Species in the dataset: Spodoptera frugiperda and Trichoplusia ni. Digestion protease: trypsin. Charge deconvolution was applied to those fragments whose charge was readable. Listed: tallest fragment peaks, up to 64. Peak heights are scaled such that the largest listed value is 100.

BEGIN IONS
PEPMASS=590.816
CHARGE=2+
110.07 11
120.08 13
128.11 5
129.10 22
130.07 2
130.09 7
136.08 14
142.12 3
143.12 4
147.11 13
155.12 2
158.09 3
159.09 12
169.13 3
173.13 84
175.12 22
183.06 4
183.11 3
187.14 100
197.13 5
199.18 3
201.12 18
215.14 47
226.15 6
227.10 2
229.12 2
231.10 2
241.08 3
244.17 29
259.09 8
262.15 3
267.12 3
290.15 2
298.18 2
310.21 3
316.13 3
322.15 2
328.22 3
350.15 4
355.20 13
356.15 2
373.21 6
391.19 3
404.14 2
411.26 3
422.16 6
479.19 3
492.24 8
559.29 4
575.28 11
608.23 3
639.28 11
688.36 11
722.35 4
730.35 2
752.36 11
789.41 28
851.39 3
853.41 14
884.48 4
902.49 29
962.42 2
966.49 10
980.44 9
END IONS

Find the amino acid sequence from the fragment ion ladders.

Precursor m/z = 590.816, charge = 2+, neutral mass = 1179.617 Da.

y ladder (C-terminus first), start = water + proton (19.018):
y1 175.12: +156.10 = R
y2 290.15: +115.03 = D
y3 391.19: +101.04 = T
y4 492.24: +101.05 = T
y5 639.28: +147.04 = M(+15.99)
y6 752.36: +113.08 = L/I
y7 853.41: +101.05 = T
y8 966.49: +113.08 = L/I
Between the last y ion and the whole peptide (MH+): 214.13 = a gap consistent with L/I + T

b series, reading in from the N-terminus, initial value a proton (1.007):
b2 215.14: +214.13 = a gap consistent with L/I + T
b3 328.22: +113.08 = L/I

Partial sequence: [214.13]LTLM[+15.9949]TTDR. Any L could be I.

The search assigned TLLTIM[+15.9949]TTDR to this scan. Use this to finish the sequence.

214.13: TL, 214.132 by calculation
The peptide's calculated mass is 1179.617 Da.

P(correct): 0.99
Fragment assignments:
m/z 158.09: y1-NH3
m/z 175.12: y1
m/z 187.14: a2
m/z 197.13: b2-H2O
m/z 215.14: b2
m/z 290.15: y2
m/z 310.21: b3-H2O
m/z 328.22: b3
m/z 391.19: y3
m/z 411.26: b4-H2O
m/z 492.24: y4
m/z 575.28: y5-CH4SO
m/z 639.28: y5
m/z 688.36: y6-CH4SO
m/z 752.36: y6
m/z 789.41: y7-CH4SO
m/z 853.41: y7
m/z 902.49: y8-CH4SO
m/z 966.49: y8